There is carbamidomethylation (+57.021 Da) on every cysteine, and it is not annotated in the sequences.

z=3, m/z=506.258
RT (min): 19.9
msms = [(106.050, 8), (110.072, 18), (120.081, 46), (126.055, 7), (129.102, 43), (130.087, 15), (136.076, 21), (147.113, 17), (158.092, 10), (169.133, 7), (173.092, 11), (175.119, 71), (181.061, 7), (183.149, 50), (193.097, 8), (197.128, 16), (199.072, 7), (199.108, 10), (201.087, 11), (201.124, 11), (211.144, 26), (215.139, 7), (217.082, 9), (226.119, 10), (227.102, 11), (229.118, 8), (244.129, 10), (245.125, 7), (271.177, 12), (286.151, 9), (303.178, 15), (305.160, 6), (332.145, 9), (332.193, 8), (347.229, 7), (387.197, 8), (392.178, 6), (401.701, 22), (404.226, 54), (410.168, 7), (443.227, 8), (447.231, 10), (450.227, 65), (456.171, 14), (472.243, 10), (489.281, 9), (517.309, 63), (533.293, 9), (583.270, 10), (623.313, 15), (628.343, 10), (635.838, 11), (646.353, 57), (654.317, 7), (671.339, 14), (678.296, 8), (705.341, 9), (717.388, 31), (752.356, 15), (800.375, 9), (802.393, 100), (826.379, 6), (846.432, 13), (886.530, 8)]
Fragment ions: 175.119 = y1 +R, 303.178 = y2 +Q, 404.226 = y3 +T, 517.309 = y4 +L, 646.353 = y5 +E, 717.388 = y6 +A, 846.432 = y7 +E, 229.118 = b2 +LD, 472.243 = b4 +KD, 671.339 = b6 +AQ, 800.375 = b7 +E, 158.092 = y1-NH3, 286.151 = y2-NH3, 387.197 = y3-NH3, 628.343 = y5-H2O, 392.178 = b7-NH3^2+, 201.124 = a2, 443.227 = internal KDAQ
Hits: {"LDKDAQEAELTQR": 0.99}
PTMs: none
Theoretical neutral mass: 1515.7529 Da
Share of listed intensity explained: 35%
From protein: Adventurous-gliding motility protein Z (aglZ, Q1D823)
Residues: 483-495
Species: Myxococcus xanthus
Measured neutral mass: 1515.752 Da

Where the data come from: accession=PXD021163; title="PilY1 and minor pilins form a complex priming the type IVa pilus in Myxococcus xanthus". Sample source (organism): Myxococcus xanthus DK 1622. Sample details: strain: DK1622 derivative. Proteins were digested with trypsin. The instrument in this experiment was Q Exactive.